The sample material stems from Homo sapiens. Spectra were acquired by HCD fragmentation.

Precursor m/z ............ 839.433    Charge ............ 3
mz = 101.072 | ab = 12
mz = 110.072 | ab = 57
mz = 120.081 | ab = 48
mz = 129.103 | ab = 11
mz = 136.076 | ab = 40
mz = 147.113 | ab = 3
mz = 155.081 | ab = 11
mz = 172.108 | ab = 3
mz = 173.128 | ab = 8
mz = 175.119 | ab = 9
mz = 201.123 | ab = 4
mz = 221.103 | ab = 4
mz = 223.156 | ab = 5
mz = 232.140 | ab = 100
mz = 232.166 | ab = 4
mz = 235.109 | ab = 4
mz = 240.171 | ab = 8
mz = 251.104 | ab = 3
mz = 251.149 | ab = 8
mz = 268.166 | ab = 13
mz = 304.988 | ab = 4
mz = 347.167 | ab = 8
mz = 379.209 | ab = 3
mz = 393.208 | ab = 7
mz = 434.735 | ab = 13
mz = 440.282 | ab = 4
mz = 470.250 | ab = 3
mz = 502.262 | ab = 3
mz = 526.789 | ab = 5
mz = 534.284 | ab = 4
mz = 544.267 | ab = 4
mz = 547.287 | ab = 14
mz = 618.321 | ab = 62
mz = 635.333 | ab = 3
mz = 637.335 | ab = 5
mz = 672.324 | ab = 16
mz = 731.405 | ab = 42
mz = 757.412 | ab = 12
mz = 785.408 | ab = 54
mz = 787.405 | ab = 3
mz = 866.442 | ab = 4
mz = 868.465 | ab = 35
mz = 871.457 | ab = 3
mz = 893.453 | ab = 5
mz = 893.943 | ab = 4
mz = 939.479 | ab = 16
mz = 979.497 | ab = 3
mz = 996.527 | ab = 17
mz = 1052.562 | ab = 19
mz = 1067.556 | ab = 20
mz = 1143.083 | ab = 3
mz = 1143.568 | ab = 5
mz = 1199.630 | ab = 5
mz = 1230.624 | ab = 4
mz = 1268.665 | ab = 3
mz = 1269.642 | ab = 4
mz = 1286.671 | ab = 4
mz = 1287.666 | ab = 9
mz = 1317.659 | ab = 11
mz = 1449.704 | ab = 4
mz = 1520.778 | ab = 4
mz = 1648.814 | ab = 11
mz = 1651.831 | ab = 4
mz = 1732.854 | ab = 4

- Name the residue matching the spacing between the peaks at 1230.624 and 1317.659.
  The distance between the peaks is 87.035, which fits the residue mass of serine (S), 87.032.

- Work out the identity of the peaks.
  y1 175.12, y2 232.14, y3 347.17, y5 547.29, y6 618.32, y7 731.41, y8 868.47, y8^2 434.74, y9 996.53, y10 1067.56, y10^2 534.28, y11 1230.62, y12 1317.66, y16^2 866.44, y21^3 787.41, b4 544.27, b5 672.32, b6 785.41, b6^2 393.21, b8 939.48, b8^2 470.25, b9 1052.56, b9^2 526.79, b10 1199.63, b11 1286.67, b13 1520.78, b14 1648.81, b15^2 893.45, b20^2 1143.08, y9-NH3 979.50, b11-H2O 1268.67, b11-NH3 1269.64, b11-NH3^2 635.33, a6 757.41, internal-PG 155.08, internal-SI-CO 173.13, internal-SI 201.12, internal-HI-CO 223.16, internal-FS 235.11, internal-SY 251.10, internal-HI 251.15, internal-LPG 268.17, internal-QHI 379.21, immonium Q 101.07, immonium H 110.07, immonium F 120.08, immonium Y 136.08

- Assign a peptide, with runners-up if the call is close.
  #1 RQVC[Carbamidomethyl]QLPGLFSYAQHIASIDGR 0.99